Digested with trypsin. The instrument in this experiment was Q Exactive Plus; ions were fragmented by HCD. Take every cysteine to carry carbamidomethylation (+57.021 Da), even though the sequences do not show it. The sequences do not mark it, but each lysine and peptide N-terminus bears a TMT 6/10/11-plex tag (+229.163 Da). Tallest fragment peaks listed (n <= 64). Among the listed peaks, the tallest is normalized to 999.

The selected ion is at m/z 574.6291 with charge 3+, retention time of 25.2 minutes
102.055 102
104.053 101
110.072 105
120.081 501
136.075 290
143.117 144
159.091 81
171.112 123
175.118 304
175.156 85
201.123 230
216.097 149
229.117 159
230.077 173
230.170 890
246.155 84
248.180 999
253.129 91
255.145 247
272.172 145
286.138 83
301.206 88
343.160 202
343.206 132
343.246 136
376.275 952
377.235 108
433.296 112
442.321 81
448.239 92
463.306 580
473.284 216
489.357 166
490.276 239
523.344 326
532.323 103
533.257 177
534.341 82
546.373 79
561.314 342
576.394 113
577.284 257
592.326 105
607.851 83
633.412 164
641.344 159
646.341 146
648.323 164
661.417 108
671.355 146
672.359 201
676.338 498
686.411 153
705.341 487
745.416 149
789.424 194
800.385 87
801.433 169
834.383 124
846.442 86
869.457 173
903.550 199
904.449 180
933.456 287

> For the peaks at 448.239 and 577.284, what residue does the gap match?
The distance between the peaks is 129.045, which fits the residue mass of glutamate (E), 129.043.

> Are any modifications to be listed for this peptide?
Yes, the peptide carries oxidation on M2.

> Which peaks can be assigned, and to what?
tag ion	230.17
imm. F	120.08
y6+	676.34
b5+	705.34
y5+	561.31
y1+	175.12
b7+	933.46
b3+	577.28
y2-NH3+	255.15
y4+	490.28
y7+	789.42
y8+	904.45
b7-CH4SO+	869.46
b4+	648.32
b5-CH4SO+	641.34
y2+	272.17
y3+	343.21
imm. E	102.06
imm. M	104.05
b2+	448.24
b1+	301.21
internal GLD	286.14

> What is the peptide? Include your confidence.
AM[+15.9949]EAGLDIDAFAPR (confidence 0.99)

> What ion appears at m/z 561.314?
m/z 561.314 = y5+; the last 5 residues (AFAPR), charge 1+.